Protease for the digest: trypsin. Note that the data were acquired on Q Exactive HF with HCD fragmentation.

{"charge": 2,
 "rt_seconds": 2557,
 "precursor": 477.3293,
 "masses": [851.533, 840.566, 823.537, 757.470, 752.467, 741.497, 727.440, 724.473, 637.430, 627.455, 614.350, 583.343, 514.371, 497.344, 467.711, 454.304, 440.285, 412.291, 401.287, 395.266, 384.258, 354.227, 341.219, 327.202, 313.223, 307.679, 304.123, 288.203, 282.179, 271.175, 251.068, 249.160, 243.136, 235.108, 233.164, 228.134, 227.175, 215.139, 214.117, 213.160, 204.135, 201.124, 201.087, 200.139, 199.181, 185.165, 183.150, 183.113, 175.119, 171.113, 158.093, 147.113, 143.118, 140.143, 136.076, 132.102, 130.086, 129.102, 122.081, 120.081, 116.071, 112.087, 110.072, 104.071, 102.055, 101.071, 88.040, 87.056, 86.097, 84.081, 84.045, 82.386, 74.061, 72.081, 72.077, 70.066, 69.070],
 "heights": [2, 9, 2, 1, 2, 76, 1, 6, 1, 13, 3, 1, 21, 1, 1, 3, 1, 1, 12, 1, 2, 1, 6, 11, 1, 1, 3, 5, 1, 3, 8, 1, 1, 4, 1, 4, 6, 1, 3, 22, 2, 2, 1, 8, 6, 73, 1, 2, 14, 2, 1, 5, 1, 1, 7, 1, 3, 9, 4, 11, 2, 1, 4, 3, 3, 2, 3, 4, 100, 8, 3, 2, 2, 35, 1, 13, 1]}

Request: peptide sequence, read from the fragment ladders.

Precursor m/z = 477.3293, charge = 2+, neutral mass = 952.644 Da.

y ladder as read from the C-terminus, with water plus a proton (19.018) as the base:
y1 175.119: +156.101 = R
y2 288.203: +113.084 = L/I
y3 401.287: +113.084 = L/I
y4 514.371: +113.084 = L/I
y5 627.455: +113.084 = L/I
y6 741.497: +114.042 = N
y7 840.566: +99.069 = V
From the last y ion to the intact peptide (MH+): 113.09 = L/I

In the b series, reading runs from the N-terminus and begins at a proton (1.007):
b2 213.160: +212.153 = a gap that could be L/I + V
b3 327.202: +114.042 = N
b4 440.285: +113.083 = L/I

The matching peptide is LVNLLLLR; 952.643 Da is its calculated mass. Caveat: nothing in these steps tells L from I.

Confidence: 0.99
Peaks accounted for: 86.097: imm(L/I) | 741.497: y6 | 185.165: a2 | 72.081: imm(V) | 213.160: b2 | 514.371: y4 | 175.119: y1 | 627.455: y5 | 401.287: y3 | 327.202: b3 | 840.566: y7 | 200.139: int. NL-CO | 724.473: y6-NH3 | 199.181: int. LL-CO | 341.219: int. NLL | 227.175: int. LL | 288.203: y2 | 228.134: int. NL | 87.056: imm(N) | 214.117: int. VN | 454.304: int. NLLL | 271.175: y2-NH3 | 384.258: y3-NH3 | 823.537: y7-NH3 | 440.285: b4 | 497.344: y4-NH3 | 158.093: y1-NH3 | 112.087: imm(R-NH3) | 412.291: a4